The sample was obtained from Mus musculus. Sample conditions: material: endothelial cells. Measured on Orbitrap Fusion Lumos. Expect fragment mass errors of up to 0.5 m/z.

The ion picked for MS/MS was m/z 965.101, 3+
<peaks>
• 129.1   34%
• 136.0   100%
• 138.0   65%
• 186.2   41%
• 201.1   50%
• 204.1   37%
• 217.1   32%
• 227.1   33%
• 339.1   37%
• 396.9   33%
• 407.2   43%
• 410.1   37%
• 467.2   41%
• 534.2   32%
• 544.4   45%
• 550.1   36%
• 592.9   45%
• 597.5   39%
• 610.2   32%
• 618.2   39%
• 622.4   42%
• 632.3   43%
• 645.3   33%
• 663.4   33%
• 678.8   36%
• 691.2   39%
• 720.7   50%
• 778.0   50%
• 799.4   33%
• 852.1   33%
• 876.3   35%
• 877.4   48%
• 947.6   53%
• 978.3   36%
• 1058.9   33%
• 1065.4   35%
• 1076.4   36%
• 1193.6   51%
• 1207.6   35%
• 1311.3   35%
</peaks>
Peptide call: no peptide assigned
Precursor neutral mass: 2892.281 Da